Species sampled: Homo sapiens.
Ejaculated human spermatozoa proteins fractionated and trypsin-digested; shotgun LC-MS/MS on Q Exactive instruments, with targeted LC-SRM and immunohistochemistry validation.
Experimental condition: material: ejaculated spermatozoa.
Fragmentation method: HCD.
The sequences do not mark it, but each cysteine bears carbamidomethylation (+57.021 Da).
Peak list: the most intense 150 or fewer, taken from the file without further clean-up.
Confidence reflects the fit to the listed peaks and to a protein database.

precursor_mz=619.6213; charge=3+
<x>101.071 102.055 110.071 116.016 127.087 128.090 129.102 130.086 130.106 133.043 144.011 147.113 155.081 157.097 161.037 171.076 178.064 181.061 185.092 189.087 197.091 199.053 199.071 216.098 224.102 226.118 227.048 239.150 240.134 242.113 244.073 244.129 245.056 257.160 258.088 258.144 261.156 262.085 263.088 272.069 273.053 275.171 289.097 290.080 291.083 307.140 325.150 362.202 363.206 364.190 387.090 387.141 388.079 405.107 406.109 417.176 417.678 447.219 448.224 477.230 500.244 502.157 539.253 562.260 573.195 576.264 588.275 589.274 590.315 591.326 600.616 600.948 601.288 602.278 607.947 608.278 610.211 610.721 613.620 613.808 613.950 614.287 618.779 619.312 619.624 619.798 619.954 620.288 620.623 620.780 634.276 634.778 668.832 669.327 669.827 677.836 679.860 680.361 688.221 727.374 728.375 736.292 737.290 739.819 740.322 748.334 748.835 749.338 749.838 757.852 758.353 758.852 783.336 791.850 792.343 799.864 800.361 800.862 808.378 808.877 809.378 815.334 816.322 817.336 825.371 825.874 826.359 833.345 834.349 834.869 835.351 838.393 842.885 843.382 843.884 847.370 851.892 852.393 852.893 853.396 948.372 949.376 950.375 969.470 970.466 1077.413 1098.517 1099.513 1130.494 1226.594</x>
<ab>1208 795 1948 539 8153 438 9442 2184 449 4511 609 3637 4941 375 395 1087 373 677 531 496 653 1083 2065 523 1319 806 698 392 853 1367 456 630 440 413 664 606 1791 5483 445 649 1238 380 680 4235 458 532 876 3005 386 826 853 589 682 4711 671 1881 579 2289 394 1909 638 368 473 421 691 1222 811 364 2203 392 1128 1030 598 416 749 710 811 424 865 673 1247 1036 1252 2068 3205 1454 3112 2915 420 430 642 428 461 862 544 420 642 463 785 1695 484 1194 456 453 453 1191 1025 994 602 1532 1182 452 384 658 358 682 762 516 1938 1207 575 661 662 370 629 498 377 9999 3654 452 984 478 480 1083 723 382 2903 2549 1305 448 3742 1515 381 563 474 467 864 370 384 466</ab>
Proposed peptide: GPSTCQKENQHLDSQK
Certainty: 99%
Not ruled out: none close
Formula: C74H121N25O29S; Error: -3.3 ppm; Matched intensity: 55%; Cleavages seen: 14 of 15; Protein match: A-kinase anchor protein 4 (AKAP4, Q5JQC9); Observed mass: 1855.842 Da; Order not fixed by the main ion series: N9-Q10
Peak assignments:
147.113	y1
275.171	y2
362.202	y3
477.230	y4
590.315	y5
727.374	y6
364.190	y6²⁺
969.470	y8
1098.517	y9
613.808	y10²⁺
677.836	y11²⁺
757.852	y12²⁺
808.378	y13²⁺
539.253	y13³⁺
851.892	y14²⁺
600.616	y15³⁺
155.081	b2
242.113	b3
1130.494	b10
634.276	b11²⁺
748.334	b13²⁺
791.850	b14²⁺
129.102	y1-H2O
130.086	y1-NH3
257.160	y2-H2O
258.144	y2-NH3
668.832	y11-H2O²⁺
669.327	y11-NH3²⁺
799.864	y13-NH3²⁺
842.885	y14-H2O²⁺
843.382	y14-NH3²⁺
224.102	b3-H2O
325.150	b4-H2O
739.819	b13-NH3²⁺
783.336	b14-NH3²⁺
847.370	b15-NH3²⁺
127.087	a2
613.620	precursor-H2O³⁺
613.950	precursor-NH3³⁺
619.624	precursor³⁺
500.244	internal QKEN
101.071	imm(Q)
102.055	imm(E)
110.071	imm(H)
133.043	imm(C(cam))
128.090	a2+i
130.106	y1-H2O+i
363.206	y3+i
600.948	y15³⁺+i
601.288	y15³⁺+2i
614.287	precursor-NH3³⁺+i
619.954	precursor³⁺+i
620.288	precursor³⁺+2i
620.623	precursor³⁺+3i
634.778	b11²⁺+i
669.827	y11-NH3²⁺+i
728.375	y6+i
740.322	b13-NH3²⁺+i
748.835	b13²⁺+i
749.338	b13²⁺+2i
749.838	b13²⁺+3i
758.353	y12²⁺+i
758.852	y12²⁺+2i
800.361	y13-NH3²⁺+i
800.862	y13-NH3²⁺+2i
808.877	y13²⁺+i
809.378	y13²⁺+2i
843.884	y14-NH3²⁺+i
852.393	y14²⁺+i
852.893	y14²⁺+2i
853.396	y14²⁺+3i
970.466	y8+i
1099.513	y9+i